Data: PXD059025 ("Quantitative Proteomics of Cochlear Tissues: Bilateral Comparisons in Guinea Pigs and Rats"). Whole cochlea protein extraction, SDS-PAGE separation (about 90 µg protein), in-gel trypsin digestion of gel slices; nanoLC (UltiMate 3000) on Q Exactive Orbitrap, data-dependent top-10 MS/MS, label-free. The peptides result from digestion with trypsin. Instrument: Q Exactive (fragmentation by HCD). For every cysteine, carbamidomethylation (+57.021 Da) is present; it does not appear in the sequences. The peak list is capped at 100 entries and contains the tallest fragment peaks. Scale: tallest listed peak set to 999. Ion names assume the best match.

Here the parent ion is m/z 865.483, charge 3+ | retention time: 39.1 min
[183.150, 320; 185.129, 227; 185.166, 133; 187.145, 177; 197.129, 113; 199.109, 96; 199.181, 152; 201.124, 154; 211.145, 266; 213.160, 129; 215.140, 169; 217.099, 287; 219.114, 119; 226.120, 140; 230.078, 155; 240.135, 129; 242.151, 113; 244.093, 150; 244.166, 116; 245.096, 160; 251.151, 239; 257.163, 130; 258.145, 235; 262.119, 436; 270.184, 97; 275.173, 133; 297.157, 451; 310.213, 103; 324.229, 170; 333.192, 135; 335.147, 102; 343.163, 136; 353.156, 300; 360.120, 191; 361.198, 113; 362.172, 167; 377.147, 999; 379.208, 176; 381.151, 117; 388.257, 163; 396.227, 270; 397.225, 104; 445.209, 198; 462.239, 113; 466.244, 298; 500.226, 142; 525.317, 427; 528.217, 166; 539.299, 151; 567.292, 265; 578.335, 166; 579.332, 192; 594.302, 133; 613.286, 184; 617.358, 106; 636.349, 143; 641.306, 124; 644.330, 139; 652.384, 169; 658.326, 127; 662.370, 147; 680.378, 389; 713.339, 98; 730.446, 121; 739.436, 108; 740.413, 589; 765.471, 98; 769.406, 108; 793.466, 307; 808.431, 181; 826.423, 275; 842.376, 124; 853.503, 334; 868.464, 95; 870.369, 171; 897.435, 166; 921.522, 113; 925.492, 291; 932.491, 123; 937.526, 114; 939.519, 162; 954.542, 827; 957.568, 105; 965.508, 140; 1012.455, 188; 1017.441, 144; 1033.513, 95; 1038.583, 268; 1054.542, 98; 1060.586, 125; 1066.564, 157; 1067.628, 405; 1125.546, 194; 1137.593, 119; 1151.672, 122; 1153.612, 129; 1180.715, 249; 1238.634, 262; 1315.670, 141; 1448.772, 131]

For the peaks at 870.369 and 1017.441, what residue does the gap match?
The residue matching the gap of 147.072 is phenylalanine (F), residue mass 147.068.

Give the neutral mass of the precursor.
That works out to 2593.427 Da: (m/z − 1.00728) × 3.

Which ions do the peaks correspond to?
275.173 is y2 +QK; 388.257 is y3 +L; 525.317 is y4 +H; 740.413 is y6 +SQ; 853.503 is y7 +L; 954.542 is y8 +T; 1067.628 is y9 +I; 1180.715 is y10 +L; 262.119 is b2 +FN; 377.147 is b3 +D; 870.369 is b8; 1017.441 is b9 +F; 658.326 is b12++ +KGL; 257.163 is y2-H2O; 258.145 is y2-NH3; 636.349 is y5-NH3; 937.526 is y8-NH3; 245.096 is b2-NH3; 360.120 is b3-NH3; 500.226 is b9-H2O++; 244.093 is int(GEG); 270.184 is int(GLV); 333.192 is int(FKG); 335.147 is int(SQH-H2O); 343.163 is int(NDL); 353.156 is int(SQH); 379.208 is int(QHL); 381.151 is int(GEGH); 466.244 is int(LSQH)

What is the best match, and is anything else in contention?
{"FNDLGEGHFKGLVLITLSQHLQK": 0.99}

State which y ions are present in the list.
y2, y3, y4, y6, y7, y8, y9 and y10.

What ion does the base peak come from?
m/z 377.147: b3, the first 3 residues (FND), charge 1+.

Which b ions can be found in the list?
b2, b3, b8, b9 and b12.